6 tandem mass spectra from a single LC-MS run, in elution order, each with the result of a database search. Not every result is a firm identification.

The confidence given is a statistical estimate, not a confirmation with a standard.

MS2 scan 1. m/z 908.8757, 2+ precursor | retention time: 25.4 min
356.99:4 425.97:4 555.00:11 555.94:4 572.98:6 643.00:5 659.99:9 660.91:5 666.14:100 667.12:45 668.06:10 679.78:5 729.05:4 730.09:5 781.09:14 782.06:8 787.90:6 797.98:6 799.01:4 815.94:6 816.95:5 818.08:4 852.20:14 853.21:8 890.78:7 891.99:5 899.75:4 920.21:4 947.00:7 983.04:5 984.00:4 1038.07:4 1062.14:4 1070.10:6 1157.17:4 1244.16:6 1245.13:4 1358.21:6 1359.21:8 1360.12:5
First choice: [+42.0106]-AENSESSSMADPHQER
Estimated confidence: secure, 99%
Not ruled out: none
Elemental formula: C70H109N23O32S
Fragment ions:
m/z 356.99: b3
m/z 425.97: b4-H2O
m/z 555.00: b5-H2O
m/z 572.98: b5
m/z 643.00: b6-NH3
m/z 659.99: b6
m/z 660.91: b6 13C
m/z 666.14: y5
m/z 667.12: y5 13C
m/z 729.05: b7-H2O
m/z 730.09: b7-NH3
m/z 781.09: y6
m/z 782.06: y6 13C
m/z 852.20: y7
m/z 853.21: y7 13C
m/z 899.75: precursor-H2O 2+
m/z 1070.10: y9
m/z 1157.17: y10
m/z 1244.16: y11
m/z 1245.13: y11 13C

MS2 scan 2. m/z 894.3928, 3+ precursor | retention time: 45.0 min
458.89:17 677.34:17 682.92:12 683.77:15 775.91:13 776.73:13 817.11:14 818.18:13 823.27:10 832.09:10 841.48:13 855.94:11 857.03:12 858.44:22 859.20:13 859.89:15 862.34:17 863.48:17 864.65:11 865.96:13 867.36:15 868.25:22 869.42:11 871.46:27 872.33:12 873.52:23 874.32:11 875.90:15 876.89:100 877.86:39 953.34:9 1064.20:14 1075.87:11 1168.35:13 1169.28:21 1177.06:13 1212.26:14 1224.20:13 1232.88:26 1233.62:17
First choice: KEAPAGDDDDDLDLFGDETEEEKK
Estimated confidence: uncertain, 60%
Not ruled out: anything else - uncertain, 40%
Fragment ions:
m/z 1177.06: y21 2+

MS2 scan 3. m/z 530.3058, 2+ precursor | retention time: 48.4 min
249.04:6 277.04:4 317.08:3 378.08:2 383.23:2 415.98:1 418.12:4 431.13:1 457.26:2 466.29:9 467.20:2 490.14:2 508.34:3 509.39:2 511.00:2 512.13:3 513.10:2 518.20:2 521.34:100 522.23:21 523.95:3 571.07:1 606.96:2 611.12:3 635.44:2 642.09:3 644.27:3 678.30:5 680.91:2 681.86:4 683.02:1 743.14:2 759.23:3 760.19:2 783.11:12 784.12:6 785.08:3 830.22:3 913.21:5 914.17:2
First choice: GATADILTGLK
Estimated confidence: secure, 99%
Not ruled out: none
Elemental formula: C46H82N12O16
Fragment ions:
m/z 317.08: y3
m/z 418.12: y4
m/z 466.29: y9 2+
m/z 511.00: b6-H2O
m/z 521.34: precursor-H2O 2+
m/z 642.09: b7
m/z 644.27: y6
m/z 743.14: b8
m/z 759.23: y7
m/z 760.19: y7 13C
m/z 783.11: b9-NH3
m/z 784.12: b9-NH3 13C
m/z 830.22: y8

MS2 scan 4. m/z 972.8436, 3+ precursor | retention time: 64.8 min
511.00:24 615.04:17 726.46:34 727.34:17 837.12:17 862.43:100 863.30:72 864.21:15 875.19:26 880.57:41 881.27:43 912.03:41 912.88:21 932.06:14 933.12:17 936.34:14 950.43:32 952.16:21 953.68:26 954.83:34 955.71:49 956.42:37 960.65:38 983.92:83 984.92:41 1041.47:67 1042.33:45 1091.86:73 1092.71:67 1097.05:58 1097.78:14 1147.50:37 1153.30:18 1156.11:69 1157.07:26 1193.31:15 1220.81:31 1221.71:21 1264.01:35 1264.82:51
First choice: LYLSEQTDGSVPNTLVIANC[+57.0215]EIVKPR
Estimated confidence: probable, 90%
Not ruled out: none
Elemental formula: C127H210N34O42S
Fragment ions:
m/z 862.43: y15 2+
m/z 912.03: y16 2+
m/z 950.43: b8
m/z 955.71: y17 2+
m/z 983.92: y18 2+
m/z 1041.47: y19 2+
m/z 1091.86: y20 2+
m/z 1153.30: b21 2+
m/z 1156.11: y21 2+
m/z 1220.81: y22 2+
m/z 1264.01: y23 2+

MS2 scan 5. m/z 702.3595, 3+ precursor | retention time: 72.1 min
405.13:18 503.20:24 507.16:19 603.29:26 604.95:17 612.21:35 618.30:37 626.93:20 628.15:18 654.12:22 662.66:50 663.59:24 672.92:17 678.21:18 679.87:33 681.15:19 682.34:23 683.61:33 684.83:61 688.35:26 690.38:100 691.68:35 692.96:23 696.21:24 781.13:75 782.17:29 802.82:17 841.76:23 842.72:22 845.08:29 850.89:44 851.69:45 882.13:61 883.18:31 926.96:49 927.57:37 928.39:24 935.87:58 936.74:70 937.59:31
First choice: SFGLFKPDLSMTYDVGLSK
Estimated confidence: secure, 99%
Not ruled out: none
Elemental formula: C97H149N21O29S
Fragment ions:
m/z 405.13: b4
m/z 503.20: y5 or b9 2+
m/z 507.16: y9 2+
m/z 603.29: b11-H2O 2+
m/z 612.21: b11 2+
m/z 618.30: y6
m/z 662.66: b12 2+
m/z 696.21: precursor-H2O 3+
m/z 781.13: y7
m/z 782.17: y7 13C
m/z 850.89: y15 2+
m/z 851.69: b15 2+
m/z 882.13: y8
m/z 883.18: y8 13C
m/z 935.87: y17 2+
m/z 936.74: b17 2+

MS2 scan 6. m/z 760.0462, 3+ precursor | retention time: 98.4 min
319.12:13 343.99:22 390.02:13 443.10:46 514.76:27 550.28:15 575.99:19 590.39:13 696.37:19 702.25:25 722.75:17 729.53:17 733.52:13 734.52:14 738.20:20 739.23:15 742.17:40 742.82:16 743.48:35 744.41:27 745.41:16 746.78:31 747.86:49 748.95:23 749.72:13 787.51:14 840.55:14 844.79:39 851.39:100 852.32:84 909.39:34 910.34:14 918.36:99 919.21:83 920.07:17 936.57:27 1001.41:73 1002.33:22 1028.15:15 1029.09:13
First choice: M[+15.9949]LGVFNSSMVAPPEELVAAGSR
Estimated confidence: outside chance, 35%
Not ruled out: MLGVFNSSM[+15.9949]VAPPEELVAAGSR - outside chance, 25%; anything else - uncertain, 40%
Fragment ions under the best match:
m/z 319.12: y3
m/z 390.02: y4
m/z 514.76: y10 2+
m/z 909.39: b17 2+

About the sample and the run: Digestion was done with trypsin. The technique used to fragment the peptides was CID. Low-resolution MS/MS; allow 0.5 m/z on fragment masses.